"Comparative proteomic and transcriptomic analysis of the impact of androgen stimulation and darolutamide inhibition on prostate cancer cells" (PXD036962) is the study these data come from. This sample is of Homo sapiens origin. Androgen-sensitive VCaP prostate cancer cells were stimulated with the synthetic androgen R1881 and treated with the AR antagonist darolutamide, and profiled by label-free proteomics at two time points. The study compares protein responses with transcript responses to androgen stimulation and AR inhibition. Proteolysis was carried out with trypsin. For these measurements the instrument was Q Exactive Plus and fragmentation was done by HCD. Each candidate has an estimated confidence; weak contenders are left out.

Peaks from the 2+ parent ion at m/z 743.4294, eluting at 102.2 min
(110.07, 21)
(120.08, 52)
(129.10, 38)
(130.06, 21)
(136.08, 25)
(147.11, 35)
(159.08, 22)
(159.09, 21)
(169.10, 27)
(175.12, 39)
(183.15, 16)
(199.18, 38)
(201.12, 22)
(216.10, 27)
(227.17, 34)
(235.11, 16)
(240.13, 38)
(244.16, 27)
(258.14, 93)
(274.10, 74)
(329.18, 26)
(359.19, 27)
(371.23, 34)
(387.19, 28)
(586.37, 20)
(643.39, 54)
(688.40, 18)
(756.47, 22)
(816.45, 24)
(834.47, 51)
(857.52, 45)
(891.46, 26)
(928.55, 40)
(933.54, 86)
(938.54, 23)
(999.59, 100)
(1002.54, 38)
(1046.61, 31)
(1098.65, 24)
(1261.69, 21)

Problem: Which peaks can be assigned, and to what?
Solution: y1 147.11, y2 244.16, y6 688.40, y7 816.45, y8 1002.54, b3 258.14, b4 371.23, y1-18 129.10, y8-64 938.54, b3-18 240.13, immonium W 159.09

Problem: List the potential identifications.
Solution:
#1 SGLLLWQLLM[Oxidation]APK - 0.99

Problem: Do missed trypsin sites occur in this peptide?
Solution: Zero missed sites.

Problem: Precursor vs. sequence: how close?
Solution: That is an error of +1.2 ppm, since the calculated m/z is 743.4285.

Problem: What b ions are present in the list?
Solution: b3 and b4.

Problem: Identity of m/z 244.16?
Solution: That's y2 at m/z 244.16, in other words the last 2 residues (PK), charge 1+.